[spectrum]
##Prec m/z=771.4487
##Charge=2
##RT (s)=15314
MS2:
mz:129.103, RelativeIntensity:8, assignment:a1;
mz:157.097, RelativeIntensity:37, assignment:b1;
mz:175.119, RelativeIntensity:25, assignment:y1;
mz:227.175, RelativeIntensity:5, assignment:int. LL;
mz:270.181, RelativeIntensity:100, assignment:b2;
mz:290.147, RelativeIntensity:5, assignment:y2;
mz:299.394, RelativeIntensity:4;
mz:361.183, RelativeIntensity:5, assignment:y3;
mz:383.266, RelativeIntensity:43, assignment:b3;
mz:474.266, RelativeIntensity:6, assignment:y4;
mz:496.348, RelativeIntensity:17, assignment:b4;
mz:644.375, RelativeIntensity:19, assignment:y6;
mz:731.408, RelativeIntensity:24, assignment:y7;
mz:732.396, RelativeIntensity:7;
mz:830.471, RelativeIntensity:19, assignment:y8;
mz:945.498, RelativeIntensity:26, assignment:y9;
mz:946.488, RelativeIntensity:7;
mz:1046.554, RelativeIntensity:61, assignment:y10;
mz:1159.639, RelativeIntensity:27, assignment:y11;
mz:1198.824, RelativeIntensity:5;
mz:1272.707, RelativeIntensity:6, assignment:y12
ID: (+43.01)-LLLLTDVSGILADR
Confidence: highly likely, 90%
Modified residues: carbamylation on the N-terminus | Elemental formula: C68H120N18O22 | Monoisotopic mass: 1540.8825 Da | Precursor error: +0.3 ppm | Measured neutral mass: 1540.883 Da

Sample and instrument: The protease used was trypsin. MS used: Q Exactive.